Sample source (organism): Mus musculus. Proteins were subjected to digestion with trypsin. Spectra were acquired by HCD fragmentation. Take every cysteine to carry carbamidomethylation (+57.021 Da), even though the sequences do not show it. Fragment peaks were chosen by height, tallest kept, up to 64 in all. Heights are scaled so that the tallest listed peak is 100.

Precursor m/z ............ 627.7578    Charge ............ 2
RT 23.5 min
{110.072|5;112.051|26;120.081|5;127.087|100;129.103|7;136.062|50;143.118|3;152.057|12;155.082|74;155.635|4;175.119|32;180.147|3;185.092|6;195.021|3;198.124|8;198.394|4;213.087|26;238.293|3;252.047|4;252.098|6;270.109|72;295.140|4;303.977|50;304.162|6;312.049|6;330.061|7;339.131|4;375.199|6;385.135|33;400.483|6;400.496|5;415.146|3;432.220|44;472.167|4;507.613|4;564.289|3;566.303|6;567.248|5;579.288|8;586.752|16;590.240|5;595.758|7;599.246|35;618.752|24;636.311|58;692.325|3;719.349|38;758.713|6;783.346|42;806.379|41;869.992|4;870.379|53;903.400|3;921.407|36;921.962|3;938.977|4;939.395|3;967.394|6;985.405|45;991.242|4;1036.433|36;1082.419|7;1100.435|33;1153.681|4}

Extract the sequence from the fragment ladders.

Charge 2+ and m/z 627.7578 put the neutral mass of the precursor at 1253.501 Da.

y series, reading in from the C-terminus, initial value water plus a proton (19.018):
y1 175.119: +156.101 = R
y2 304.162: +129.043 = E
y3 375.199: +71.037 = A
y4 432.220: +57.021 = G
y5 579.288: +147.068 = F
y6 636.311: +57.023 = G
y7 783.346: +147.035 = M(+15.99)
y8 870.379: +87.033 = S
y9 985.405: +115.026 = perhaps D
y10 1100.435: +115.030 = D
Subtract the last y ion from the whole peptide (MH+): 154.07 = a mass that would fit G + P

Reading from the N-terminal end, the b series starts at a proton (1.007):
b2 155.082: +154.075 = a mass that would fit G + P
b3 270.109: +115.027 = D
b4 385.135: +115.026 = perhaps D
b5 472.167: +87.032 = S

These steps get as far as [154.075]D[115.026]SM[Oxidation]GFGAER, leaving the gaps open.

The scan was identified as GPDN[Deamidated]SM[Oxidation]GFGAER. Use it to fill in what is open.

GP accounts for the 154.075 gap (calc. 154.074).
N[Deamidated] accounts for the 115.026 gap (calc. 115.027).
Peptide mass: 1253.498 Da (calculated).

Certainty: 0.99
Peak annotations:
175.119: y1+
304.162: y2+
375.199: y3+
432.220: y4+
579.288: y5+
636.311: y6+
783.346: y7+
870.379: y8+
985.405: y9+
1100.435: y10+
599.246: y11++
155.082: b2+
270.109: b3+
385.135: b4+
472.167: b5+
719.349: y7-CH4SO+
806.379: y8-CH4SO+
921.407: y9-CH4SO+
967.394: y9-H2O+
1036.433: y10-CH4SO+
1082.419: y10-H2O+
567.248: y11-CH4SO++
590.240: y11-H2O++
252.098: b3-H2O+
127.087: a2+
595.758: parent-CH4SO++
618.752: parent-H2O++
185.092: int(PD-CO)
213.087: int(PD)
415.146: int(PDN[Deamidated]S)
120.081: F immonium